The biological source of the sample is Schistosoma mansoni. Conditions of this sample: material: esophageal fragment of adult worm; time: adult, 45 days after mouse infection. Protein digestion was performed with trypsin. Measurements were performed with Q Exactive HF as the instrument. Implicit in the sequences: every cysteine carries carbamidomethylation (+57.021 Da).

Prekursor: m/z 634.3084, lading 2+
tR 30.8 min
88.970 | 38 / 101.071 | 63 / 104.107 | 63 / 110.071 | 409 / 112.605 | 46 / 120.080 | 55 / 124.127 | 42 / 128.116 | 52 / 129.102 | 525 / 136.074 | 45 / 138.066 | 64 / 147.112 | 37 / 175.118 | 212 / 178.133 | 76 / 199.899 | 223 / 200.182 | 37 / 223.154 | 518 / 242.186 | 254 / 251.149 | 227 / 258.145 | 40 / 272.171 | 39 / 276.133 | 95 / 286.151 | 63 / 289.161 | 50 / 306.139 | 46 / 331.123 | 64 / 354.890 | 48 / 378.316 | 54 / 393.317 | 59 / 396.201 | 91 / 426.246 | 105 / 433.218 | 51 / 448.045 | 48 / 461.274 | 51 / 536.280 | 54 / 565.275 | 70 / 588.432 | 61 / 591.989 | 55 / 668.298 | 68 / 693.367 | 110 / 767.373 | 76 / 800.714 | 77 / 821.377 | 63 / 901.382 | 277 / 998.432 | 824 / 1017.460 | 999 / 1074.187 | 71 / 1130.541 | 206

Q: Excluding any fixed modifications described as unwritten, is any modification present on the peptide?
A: No modifications to list.

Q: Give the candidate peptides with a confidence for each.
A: HIYSVSYENR
Estimated probability: 0.99
Alternatives: n/a

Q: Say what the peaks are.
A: 110.07 -> imm H, 136.07 -> imm Y, 175.12 -> y1, 223.15 -> a2, 251.15 -> b2, 289.16 -> y2, 396.20 -> b3-H2O, 668.30 -> y5, 767.37 -> y6, 1017.46 -> y8, 1130.54 -> y9

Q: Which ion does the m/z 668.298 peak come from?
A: The peak at m/z 668.298 is y5: the last 5 residues (SYENR), charge 1+.

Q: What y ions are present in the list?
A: y1, y2, y5, y6, y8 and y9.